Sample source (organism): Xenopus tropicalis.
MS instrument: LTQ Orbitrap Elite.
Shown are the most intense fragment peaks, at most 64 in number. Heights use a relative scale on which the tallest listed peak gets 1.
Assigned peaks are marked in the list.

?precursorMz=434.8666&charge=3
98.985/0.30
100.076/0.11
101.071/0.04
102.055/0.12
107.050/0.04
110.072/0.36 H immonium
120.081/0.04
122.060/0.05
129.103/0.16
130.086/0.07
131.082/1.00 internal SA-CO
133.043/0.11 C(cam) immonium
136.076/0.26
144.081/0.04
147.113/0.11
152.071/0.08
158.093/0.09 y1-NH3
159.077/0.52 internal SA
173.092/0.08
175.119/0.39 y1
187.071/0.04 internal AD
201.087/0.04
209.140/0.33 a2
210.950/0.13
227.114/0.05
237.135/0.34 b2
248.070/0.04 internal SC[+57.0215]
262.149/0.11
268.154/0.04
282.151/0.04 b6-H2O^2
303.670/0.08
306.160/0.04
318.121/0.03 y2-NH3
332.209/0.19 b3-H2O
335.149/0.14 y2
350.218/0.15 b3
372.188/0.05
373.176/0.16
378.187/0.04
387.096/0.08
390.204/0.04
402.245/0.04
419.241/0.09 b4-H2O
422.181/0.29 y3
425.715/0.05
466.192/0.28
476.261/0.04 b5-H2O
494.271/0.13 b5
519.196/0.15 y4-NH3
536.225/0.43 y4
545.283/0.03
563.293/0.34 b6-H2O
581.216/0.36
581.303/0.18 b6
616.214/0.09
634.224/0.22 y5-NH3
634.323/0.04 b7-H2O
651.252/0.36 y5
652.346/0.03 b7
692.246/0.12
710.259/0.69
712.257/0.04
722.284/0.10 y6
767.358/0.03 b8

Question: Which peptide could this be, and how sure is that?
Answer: HVLSGSADNSC[+57.0215]R
Probability: 0.99
Runners-up: n/a

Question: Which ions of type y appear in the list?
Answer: y1, y2, y3, y4, y5 and y6.

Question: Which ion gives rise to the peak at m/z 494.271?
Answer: The peak at m/z 494.271 comes from b5, that is, the first 5 residues (HVLSG), charge 1+.